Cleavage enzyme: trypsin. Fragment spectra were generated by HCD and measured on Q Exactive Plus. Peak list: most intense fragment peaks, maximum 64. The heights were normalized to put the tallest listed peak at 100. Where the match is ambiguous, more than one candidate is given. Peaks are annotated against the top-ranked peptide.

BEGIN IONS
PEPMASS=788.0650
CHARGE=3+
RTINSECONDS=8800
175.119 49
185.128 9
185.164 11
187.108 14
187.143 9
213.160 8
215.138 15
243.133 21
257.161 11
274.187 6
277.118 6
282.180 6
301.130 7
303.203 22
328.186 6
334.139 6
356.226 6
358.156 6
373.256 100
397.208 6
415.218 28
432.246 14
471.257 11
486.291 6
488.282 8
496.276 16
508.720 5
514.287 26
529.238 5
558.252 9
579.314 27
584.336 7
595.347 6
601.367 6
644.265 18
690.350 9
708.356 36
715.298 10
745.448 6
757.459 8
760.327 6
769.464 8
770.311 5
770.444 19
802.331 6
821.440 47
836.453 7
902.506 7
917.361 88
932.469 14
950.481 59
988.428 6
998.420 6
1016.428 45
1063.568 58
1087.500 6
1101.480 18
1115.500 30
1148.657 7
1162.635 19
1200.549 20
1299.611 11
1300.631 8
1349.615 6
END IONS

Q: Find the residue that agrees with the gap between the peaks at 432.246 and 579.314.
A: For a gap of 147.068, the match is phenylalanine (F), with residue mass 147.068.

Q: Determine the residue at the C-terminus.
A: The residue is lysine (K).

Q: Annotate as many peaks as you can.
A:
- 303.203: y3 +GVK
- 432.246: y4 +E
- 579.314: y5 +F
- 708.356: y6 +E
- 821.440: y7 +L
- 950.481: y8 +E
- 1063.568: y9 +L
- 1162.635: y10 +V
- 185.128: b2 +IA
- 282.180: b3 +P
- 1101.480: b11
- 1200.549: b12 +V
- 1299.611: b13 +V
- 415.218: y4-NH3
- 690.350: y6-H2O
- 932.469: y8-H2O
- 334.139: internal FEG
- 529.238: internal PPGNY
- 644.265: internal PPGNYD

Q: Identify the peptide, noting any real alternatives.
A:
  IAPPGNYDASDVVLELEFEGVK (high)

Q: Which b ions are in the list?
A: b2, b3, b11, b12 and b13.

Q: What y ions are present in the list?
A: y3, y4, y5, y6, y7, y8, y9 and y10.

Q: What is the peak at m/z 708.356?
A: Identity of m/z 708.356: y6 - the last 6 residues (EFEGVK), charge 1+.